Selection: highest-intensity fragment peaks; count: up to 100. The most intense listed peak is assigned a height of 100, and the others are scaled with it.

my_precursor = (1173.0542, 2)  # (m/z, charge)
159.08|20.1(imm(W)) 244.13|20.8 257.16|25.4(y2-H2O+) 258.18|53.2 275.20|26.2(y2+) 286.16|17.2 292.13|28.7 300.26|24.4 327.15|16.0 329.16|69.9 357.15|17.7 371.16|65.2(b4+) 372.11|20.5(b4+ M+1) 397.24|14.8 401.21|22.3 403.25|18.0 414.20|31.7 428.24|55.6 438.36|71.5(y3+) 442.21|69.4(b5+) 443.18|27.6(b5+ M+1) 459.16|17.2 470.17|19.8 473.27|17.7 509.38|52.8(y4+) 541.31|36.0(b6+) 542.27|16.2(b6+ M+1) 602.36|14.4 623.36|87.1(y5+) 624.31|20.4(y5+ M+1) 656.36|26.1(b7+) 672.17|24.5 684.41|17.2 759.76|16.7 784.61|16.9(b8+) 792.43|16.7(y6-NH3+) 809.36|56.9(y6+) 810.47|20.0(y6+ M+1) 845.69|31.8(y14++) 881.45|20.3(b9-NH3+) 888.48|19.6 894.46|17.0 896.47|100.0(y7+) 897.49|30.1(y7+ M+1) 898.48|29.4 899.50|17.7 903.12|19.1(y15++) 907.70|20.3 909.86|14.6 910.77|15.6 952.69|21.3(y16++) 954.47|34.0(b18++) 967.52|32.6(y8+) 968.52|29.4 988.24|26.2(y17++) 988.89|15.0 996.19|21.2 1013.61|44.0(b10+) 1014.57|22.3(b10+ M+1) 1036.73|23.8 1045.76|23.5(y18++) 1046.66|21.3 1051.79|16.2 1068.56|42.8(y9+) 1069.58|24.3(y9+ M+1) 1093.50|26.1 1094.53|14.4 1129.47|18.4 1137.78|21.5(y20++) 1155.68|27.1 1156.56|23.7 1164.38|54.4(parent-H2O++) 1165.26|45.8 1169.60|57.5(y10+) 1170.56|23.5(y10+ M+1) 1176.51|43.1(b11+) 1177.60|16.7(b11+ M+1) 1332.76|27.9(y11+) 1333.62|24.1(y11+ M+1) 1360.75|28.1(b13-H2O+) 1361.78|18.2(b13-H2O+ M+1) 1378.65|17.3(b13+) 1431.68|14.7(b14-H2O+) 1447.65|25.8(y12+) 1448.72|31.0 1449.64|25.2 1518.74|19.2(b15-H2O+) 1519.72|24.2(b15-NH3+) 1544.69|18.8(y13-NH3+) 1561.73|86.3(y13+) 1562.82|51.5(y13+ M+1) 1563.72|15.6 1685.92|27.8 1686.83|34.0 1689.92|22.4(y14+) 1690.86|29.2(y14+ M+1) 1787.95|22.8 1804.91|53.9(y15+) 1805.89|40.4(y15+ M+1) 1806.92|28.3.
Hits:
1) AAIDAVDKNDYTTASWNAYQK [0.99]
Modified residues: none
Molecular formula: C103H153N27O36
Precursor error: -1.4 ppm
Precursor neutral mass: 2344.094 Da

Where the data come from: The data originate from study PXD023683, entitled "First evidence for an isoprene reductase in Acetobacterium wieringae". Conditions of this sample: organism: enrichment culture (Acetobacterium wieringae and Comamonas sp.); material: cells; medium: H2/bicarbonate minimal medium; treatment: isoprene; time: 10 days. Digestion protease: trypsin. Acquired on Orbitrap Fusion Lumos with HCD. The fragment scans are low resolution (about ±0.5 m/z).